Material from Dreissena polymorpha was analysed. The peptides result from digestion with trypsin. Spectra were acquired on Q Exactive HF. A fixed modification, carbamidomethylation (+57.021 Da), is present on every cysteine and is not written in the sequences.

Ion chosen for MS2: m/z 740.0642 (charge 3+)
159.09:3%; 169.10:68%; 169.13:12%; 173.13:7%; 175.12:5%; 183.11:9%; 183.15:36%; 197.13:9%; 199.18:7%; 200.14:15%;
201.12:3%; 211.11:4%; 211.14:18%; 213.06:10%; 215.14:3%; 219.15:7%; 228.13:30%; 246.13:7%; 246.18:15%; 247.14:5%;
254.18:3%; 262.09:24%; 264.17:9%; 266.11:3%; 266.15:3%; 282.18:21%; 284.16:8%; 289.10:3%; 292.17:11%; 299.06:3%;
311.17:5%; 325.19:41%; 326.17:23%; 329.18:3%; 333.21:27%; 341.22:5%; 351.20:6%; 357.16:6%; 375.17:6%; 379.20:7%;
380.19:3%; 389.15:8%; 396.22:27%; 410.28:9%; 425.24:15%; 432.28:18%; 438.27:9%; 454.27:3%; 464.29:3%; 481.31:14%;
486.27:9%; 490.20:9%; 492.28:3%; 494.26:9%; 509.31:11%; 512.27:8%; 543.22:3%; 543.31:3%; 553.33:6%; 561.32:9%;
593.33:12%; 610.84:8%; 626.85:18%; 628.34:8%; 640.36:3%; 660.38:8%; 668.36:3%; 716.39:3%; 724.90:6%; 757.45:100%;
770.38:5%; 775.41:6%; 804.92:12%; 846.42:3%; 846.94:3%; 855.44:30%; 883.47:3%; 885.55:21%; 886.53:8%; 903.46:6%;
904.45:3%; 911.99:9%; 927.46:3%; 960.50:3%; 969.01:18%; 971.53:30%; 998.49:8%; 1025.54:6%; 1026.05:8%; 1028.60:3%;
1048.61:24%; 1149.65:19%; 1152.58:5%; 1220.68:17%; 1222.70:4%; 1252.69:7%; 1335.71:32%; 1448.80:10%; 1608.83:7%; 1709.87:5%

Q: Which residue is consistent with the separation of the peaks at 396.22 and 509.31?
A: The match is leucine or isoleucine (L/I): gap 113.09, residue mass 113.08.

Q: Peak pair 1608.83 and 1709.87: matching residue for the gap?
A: The distance between the peaks is 101.04, which fits the residue mass of threonine (T), 101.05.

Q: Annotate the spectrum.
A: 757.45 [y(7)], 169.10 [b(2)], 325.19 [int(PLN)], 183.15 [int(PL-CO)], 1335.71 [y(12)], 228.13 [int(LN)], 855.44 [y(15)²⁺], 396.22 [b(4)], 333.21 [y(3)], 262.09 [int(TC)], 1048.61 [y(9)], 326.17 [int(PVE)], 885.55 [y(8)], 282.18 [b(3)], 1149.65 [y(10)], 211.14 [int(PL)], 432.28 [y(4)], 969.01 [y(17)²⁺], 1220.68 [y(11)], 200.14 [int(LN-CO)], 425.24 [int(PVEV)], 246.18 [y(2)], 481.31 [a(5)], 804.92 [y(14)²⁺], 593.33 [b(6)-NH3], 169.13 [int(PV-CO)], 292.17 [int(YK)], 509.31 [b(5)], 1448.80 [y(13)], 264.17 [b(3)-H2O], 490.20 [int(TCID)], 438.27 [int(PLNI)], 911.99 [y(16)²⁺], 561.32 [y(5)], 197.13 [int(PV)], 998.49 [b(9)], 512.27 [int(PVEVS)], 1026.05 [y(18)²⁺ iso1], 610.84 [y(11)²⁺], 389.15 [int(CID)], 379.20 [b(4)-NH3], 1608.83 [y(14)], 357.16 [int(ITC-H2O)], 724.90 [y(13)²⁺], 903.46 [y(16)-NH3²⁺], 375.17 [int(ITC)], 1025.54 [y(18)²⁺], 1709.87 [y(15)], 770.38 [b(7)], 311.17 [int(NIT-H2O)], 1152.58 [b(11)-H2O], 341.22 [int(LNI)], 668.36 [y(12)²⁺], 329.18 [int(NIT)], 716.39 [y(13)-NH3²⁺], 492.28 [b(5)-NH3], 254.18 [a(3)], 846.94 [y(15)-NH3²⁺], 215.14 [int(IT)], 960.50 [y(17)-NH3²⁺], 883.47 [b(8)], 454.27 [int(KPVE)], 543.31 [y(5)-H2O]

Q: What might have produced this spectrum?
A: {"APLNITCIDATYKPVEVSVK": 0.99}

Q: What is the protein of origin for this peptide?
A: Uncharacterized protein (DPMN_118122, A0A9D4JN80), residues 480 to 499.

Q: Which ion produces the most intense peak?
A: The peak at m/z 757.45 is assigned to y(7), which represents the last 7 residues (PVEVSVK), charge 1+.